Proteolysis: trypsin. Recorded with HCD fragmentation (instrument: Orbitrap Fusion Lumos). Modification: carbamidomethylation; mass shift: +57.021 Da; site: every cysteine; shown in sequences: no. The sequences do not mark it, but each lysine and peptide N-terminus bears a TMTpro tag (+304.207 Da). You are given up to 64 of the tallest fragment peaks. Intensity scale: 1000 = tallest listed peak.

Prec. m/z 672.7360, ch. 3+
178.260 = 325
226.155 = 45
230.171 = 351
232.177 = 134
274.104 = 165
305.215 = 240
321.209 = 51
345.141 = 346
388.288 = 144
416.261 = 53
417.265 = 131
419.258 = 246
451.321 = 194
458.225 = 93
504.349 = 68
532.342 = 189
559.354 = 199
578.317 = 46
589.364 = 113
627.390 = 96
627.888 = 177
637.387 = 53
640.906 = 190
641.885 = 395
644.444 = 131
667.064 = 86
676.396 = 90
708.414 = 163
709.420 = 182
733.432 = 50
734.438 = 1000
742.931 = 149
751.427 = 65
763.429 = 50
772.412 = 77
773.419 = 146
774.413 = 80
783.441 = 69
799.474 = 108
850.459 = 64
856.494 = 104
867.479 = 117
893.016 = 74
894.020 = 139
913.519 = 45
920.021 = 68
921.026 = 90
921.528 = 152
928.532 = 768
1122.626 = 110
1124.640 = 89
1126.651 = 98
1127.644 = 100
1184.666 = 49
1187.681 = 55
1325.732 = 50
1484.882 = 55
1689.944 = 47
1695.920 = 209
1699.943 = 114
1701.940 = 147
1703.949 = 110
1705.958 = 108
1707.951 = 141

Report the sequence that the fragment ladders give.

The precursor, m/z 672.7360 with charge state 3+, has neutral mass 2015.186 Da.

y series, C-terminal residue first, counted from water plus a proton (19.018):
y1 451.321: +432.303 = K(+304.21)
y 637.387: +186.066 = a gap that could be W, or A + D, or E + G
y 734.438: +97.051 = P
From the last y ion up to MH+: 1281.76 = a stretch that the mass alone does not identify

b ions in order from the N-terminus, measured from a proton (1.007):
b1 419.258: +418.251 = N with the terminal +304.21
b2 532.342: +113.084 = L/I
b3 589.364: +57.022 = G
b4 676.396: +87.032 = S
b5 763.429: +87.033 = S
b6 850.459: +87.030 = S

Joining the ladders at b 850.459 and y 734.438: 432.30 = K(+304.21)

Sequence with mass gaps: NLGSSSKP[gap 186.066]K. I and L are not distinguished.

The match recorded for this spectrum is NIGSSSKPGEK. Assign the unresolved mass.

186.066 = GE (calculated 186.064)
Calculated mass 2015.183 Da; observed 2015.186 Da.

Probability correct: 0.99
Peak annotations: 734.438 y4 | 641.885 b7++ | 419.258 b1 | 305.215 whole tag | 451.321 y1 | 532.342 b2 | 742.931 y9++ | 589.364 b3 | 799.474 y10++ | 627.390 y6++ | 676.396 b4 | 667.064 precursor-NH3+++ | 783.441 b10++ | 504.349 a2 | 850.459 b6 | 637.387 y3 | 763.429 b5